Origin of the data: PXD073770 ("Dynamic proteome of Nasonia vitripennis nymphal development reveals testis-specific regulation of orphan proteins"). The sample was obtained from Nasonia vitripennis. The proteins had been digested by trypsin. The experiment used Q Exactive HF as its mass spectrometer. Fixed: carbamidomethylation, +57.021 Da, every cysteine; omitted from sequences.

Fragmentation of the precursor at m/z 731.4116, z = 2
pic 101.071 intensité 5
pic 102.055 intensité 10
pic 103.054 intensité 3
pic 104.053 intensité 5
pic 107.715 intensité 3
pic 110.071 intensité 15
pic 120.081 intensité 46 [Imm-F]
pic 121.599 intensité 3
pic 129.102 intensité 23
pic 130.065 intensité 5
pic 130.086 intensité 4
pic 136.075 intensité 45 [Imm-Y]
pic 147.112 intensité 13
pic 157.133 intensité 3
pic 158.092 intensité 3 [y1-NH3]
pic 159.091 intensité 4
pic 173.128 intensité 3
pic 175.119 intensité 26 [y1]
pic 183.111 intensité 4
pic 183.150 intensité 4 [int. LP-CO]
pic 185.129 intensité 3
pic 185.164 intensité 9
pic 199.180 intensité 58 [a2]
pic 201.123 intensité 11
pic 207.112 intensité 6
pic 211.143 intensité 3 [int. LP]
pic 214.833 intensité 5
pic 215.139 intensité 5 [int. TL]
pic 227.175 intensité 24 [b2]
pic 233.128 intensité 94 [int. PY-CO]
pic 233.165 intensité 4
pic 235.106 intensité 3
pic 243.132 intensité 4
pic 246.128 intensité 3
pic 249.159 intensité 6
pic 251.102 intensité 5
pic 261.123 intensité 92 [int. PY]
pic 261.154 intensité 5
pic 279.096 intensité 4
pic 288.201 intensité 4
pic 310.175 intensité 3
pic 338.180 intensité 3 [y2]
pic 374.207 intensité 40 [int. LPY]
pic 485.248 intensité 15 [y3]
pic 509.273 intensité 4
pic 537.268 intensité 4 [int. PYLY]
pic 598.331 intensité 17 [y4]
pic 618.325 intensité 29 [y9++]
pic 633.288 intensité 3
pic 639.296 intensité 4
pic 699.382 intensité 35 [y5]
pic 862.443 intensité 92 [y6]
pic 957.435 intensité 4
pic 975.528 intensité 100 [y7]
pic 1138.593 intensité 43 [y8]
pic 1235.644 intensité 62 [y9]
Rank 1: LLPYLYTLFYR
Confidence: high
PTMs: none | Precursor error: +1.3 ppm | Share of listed intensity explained: 81% | Species: Nasonia vitripennis | Residues the ladder does not order: none